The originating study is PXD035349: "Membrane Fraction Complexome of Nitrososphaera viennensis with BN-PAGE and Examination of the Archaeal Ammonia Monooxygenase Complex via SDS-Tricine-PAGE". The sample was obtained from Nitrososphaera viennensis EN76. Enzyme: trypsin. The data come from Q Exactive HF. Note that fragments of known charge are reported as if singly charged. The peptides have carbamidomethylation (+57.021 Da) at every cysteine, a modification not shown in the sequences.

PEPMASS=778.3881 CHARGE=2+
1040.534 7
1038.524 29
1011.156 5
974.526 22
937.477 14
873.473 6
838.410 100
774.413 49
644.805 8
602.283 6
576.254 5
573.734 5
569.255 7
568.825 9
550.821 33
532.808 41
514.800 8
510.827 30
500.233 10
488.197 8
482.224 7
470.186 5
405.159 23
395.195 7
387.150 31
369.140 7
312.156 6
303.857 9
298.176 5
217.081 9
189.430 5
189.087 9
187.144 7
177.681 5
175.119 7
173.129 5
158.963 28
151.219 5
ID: STDTITVPAFQM(ox)TK, good
Mods: oxidation on M12
Calculated monoisotopic mass: 1554.7600 Da
Precursor mass error: +1.1 ppm
Intensity explained: 51%
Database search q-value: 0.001
Source protein: Uncharacterized protein (NVIE_016740, A0A060HS03)
Residues: 633-646
Specificity: one end was not made by the enzyme
Residues the ladder does not order: S1-T2, D3-T4, P8-Q11, M12-K14
Fragment annotation:
395.195	y3
838.410	y7
937.477	y8
1038.524	y9
189.087	b2
405.159	b4
774.413	y7-CH4SO
974.526	y9-CH4SO
387.150	b4-H2O
500.233	b5-H2O
298.176	int(TVP)